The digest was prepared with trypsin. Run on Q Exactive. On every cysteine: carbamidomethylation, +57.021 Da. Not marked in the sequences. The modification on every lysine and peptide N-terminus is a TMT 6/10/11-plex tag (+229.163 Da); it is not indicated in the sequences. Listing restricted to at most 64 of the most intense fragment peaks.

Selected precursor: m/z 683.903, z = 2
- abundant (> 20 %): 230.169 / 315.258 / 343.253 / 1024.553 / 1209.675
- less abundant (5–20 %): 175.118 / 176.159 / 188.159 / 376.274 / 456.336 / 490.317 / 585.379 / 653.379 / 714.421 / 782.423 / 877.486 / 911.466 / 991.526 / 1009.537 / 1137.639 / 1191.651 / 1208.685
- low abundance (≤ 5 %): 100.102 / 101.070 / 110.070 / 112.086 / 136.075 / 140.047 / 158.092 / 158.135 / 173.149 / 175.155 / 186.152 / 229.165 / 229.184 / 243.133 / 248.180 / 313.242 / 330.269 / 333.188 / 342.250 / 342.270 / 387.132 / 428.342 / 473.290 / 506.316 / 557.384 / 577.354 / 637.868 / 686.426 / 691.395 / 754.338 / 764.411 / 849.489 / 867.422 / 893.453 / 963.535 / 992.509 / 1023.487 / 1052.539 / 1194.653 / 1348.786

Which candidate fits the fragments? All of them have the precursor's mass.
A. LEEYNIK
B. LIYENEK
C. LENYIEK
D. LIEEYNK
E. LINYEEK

Candidate D: LIEEYNK.

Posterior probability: 0.99
Marked peaks: 136.075 is immonium Y, 230.169 is whole tag, 243.133 is internal-IE, 315.258 is a1, 343.253 is b1, 376.274 is y1, 428.342 is a2, 456.336 is b2, 473.290 is y2-NH3, 490.317 is y2, 557.384 is a3, 585.379 is b3, 653.379 is y3, 686.426 is a4, 714.421 is b4, 764.411 is y4-H2O, 782.423 is y4, 849.489 is a5, 877.486 is b5, 893.453 is y5-H2O, 911.466 is y5, 963.535 is a6, 991.526 is b6, 1024.553 is y6